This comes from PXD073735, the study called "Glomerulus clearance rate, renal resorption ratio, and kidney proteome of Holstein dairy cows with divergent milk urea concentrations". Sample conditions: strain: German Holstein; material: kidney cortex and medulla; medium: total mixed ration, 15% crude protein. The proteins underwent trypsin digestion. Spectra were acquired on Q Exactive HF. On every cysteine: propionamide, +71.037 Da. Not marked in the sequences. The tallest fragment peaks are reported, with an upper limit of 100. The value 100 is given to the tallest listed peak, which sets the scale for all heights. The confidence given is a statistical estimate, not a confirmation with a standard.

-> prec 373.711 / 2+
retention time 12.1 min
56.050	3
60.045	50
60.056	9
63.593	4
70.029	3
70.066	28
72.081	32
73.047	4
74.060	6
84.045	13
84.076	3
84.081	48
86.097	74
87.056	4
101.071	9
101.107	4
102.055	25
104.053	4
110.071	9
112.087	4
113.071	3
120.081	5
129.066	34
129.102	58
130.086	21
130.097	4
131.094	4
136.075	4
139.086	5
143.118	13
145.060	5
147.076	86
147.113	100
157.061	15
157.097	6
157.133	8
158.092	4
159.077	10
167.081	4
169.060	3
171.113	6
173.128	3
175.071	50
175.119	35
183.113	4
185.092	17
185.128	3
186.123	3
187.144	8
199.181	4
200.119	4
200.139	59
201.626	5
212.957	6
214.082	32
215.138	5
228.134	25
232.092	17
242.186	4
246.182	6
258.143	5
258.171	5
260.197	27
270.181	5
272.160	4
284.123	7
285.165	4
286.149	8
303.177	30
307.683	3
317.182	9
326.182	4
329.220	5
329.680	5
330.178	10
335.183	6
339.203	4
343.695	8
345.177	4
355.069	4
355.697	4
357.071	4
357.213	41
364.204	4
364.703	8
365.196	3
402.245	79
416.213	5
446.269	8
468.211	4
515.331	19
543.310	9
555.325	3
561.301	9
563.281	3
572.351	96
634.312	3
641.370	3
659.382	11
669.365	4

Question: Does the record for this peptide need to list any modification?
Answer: No.

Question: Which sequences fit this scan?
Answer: {"SSGLVQR": "99%"}

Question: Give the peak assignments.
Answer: 175.12: y1+, 303.18: y2+, 402.25: y3+, 515.33: y4+, 258.17: y4++, 572.35: y5+, 659.38: y6+, 175.07: b2+, 232.09: b3+, 345.18: b4+, 158.09: y1-NH3+, 285.17: y2-H2O+, 286.15: y2-NH3+, 555.33: y5-NH3+, 641.37: y6-H2O+, 157.06: b2-H2O+, 214.08: b3-H2O+, 60.05: a1+, 147.08: a2+, 317.18: a4+, 364.70: precursor-H2O++, 365.20: precursor-NH3++, 143.12: int(GL-CO), 145.06: int(SG), 171.11: int(GL), 200.14: int(VQ-CO), 228.13: int(VQ), 258.14: int(SGL), 270.18: int(GLV), 357.21: int(SGLV), 72.08: imm. V, 84.05: imm. Q-NH3, 86.10: imm. L/I, 101.07: imm. Q, 112.09: imm. R-NH3

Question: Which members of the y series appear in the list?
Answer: y1, y2, y3, y4, y5 and y6.